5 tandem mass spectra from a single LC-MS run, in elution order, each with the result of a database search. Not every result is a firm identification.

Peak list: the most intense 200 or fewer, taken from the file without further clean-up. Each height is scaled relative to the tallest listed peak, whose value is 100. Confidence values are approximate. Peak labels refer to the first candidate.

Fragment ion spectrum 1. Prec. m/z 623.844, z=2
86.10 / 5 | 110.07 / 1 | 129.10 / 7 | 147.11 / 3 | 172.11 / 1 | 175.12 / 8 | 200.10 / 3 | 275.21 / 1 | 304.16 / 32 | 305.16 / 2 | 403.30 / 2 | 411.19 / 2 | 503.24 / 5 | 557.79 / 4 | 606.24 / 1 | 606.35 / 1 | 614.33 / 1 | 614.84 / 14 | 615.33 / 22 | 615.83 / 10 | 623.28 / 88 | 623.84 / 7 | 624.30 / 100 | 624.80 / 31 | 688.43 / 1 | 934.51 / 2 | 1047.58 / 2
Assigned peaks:
  86.10 imm(L/I)
  129.10 y1-H2O+
  147.11 y1+
  172.11 a2+
  200.10 b2+
  275.21 y2+
  403.30 y3+
  411.19 b4-NH3+
  614.84 parent-H2O++
  615.33 parent-NH3++
  615.83 parent-NH3++ iso1
  623.84 parent++
  688.43 y6+
  934.51 y8+
  1047.58 y9+
Call: QALDMAVDKKK - almost certain
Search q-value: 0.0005
Residues whose order the peaks leave open: Q1-A2, D4-M5, A6-D8

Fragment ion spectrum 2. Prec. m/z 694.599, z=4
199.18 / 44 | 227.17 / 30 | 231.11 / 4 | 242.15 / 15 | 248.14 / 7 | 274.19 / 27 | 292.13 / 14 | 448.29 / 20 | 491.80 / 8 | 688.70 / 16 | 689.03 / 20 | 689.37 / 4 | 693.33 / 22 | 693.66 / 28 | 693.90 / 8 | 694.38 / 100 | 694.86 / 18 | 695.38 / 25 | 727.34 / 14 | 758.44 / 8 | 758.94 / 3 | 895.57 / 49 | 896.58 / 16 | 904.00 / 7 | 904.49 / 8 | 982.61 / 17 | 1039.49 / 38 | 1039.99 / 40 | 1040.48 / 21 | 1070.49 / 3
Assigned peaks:
  199.18 a2+
  227.17 b2+
  242.15 int(IAG)
  274.19 y2+
  727.34 y13++
  1039.49 y19++
  1039.99 y19++ iso1
  1040.48 y19++ iso2
  1070.49 y10+
Call: IIAGLETPDQGNIVFHGEDVSGHDVR - about even

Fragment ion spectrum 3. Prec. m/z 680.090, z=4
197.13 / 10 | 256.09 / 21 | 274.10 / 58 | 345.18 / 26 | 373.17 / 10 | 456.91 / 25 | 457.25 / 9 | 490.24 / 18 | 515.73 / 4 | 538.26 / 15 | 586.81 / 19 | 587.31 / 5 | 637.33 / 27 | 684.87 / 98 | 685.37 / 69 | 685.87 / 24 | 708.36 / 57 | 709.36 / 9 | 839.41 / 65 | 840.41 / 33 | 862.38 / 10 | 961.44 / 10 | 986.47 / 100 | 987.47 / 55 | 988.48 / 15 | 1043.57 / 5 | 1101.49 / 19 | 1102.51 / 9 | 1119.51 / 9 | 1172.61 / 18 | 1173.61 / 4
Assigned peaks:
  456.91 y14+++
  457.25 y14+++ iso1
  515.73 b9-H2O++
  586.81 y12++
  587.31 y12++ iso1
  684.87 y14++
  685.37 y14++ iso1
  685.87 y14++ iso2
  862.38 b7+
  961.44 b8+
  1043.57 y11+
  1101.49 b10-H2O+
  1119.51 b10+
  1172.61 y12+
  1173.61 y12+ iso1
Call: EFTHFEAVSAMVPVEGGGYHAAIAVK - about even

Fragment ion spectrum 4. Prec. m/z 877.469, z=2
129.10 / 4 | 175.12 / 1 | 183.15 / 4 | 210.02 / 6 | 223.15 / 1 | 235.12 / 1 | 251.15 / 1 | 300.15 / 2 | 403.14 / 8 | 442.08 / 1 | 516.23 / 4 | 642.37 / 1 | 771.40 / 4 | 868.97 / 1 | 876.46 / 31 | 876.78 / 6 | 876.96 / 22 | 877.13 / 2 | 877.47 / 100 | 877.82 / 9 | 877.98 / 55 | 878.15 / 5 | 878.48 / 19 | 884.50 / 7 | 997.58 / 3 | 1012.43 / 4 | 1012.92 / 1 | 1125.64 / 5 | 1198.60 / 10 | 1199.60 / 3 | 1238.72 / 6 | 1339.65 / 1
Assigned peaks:
  129.10 y1-H2O+
  403.14 b4+
  516.23 b5+
  642.37 y6+
  771.40 y7+
  868.97 parent-NH3++
  877.47 parent++
  877.98 parent++ iso1
  878.48 parent++ iso2
  884.50 y8+
  997.58 y9+
  1125.64 y10+
  1238.72 y11+
Call: ASDEILQLLEQGRGPK - highly likely
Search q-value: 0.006
Residues whose order the peaks leave open: A1-E4, Q11-K16

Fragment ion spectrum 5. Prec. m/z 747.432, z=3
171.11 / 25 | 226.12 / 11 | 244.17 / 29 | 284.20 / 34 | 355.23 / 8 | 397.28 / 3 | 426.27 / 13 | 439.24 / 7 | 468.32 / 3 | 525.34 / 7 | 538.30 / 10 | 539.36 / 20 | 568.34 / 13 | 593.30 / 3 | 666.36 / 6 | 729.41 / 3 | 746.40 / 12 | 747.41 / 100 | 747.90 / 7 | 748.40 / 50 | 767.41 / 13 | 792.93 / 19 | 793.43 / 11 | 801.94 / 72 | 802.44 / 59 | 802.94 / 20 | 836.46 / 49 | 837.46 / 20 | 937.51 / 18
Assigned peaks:
  171.11 b2+
  244.17 y2+
  284.20 b3+
  355.23 int(IAAV)
  397.28 b4+
  439.24 int(PPLM)
  468.32 b5+
  538.30 int(PPLMV)
  539.36 b6+
  568.34 y6+
  666.36 int(PPLMVQ)
  792.93 y16-H2O++
  793.43 y16-H2O++ iso1
  801.94 y16++
  802.44 y16++ iso1
  802.94 y16++ iso2
  836.46 y9+
  837.46 y9+ iso1
  937.51 y10+
Call: AVLIAAVPPLMVQTPGNPGGLPK - highly likely
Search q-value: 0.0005
Residues whose order the peaks leave open: A1-V2, P8-Q13, P15-N17, P18-L21, P22-K23

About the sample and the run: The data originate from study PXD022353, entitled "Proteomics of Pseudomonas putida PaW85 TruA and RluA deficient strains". Material from Pseudomonas putida KT2440 was analysed. Experimental condition: strain: PaW85 (KT2440 isogenic); material: whole cells; genotype: truA deletion; medium: M9 glucose + casamino acids; time: mid-log phase. Proteolytic enzyme: trypsin. What were the spectra measured on? LTQ Orbitrap XL.